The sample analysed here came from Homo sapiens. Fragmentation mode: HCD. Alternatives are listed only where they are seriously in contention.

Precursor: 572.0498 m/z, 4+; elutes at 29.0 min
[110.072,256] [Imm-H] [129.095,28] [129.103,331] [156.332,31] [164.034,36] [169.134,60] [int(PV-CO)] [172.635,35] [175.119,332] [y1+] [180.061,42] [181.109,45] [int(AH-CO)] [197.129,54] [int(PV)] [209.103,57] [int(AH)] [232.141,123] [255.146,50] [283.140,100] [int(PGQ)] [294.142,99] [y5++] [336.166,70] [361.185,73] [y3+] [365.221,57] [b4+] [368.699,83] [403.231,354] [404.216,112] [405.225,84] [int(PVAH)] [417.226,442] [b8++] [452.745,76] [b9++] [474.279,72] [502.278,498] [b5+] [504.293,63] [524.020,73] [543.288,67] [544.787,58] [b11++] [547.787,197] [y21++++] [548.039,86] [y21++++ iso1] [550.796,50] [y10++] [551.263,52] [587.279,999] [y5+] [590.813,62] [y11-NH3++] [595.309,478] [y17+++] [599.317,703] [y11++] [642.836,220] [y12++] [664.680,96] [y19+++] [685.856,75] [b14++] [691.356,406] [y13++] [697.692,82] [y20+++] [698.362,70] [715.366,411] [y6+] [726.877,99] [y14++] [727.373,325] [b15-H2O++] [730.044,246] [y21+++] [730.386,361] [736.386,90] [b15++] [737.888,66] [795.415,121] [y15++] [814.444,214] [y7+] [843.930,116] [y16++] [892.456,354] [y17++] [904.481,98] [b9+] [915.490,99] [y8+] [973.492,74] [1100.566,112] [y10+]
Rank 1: PPVAHPPHAPSPGQTVKPEADR
Probability: 0.99
Modified residues: none
Precursor mass error: -0.5 ppm
Explained intensity: 79%
Neutral mass: 2284.170 Da
Order not shown by the fragments: G13-Q14, P18-E19, A20-D21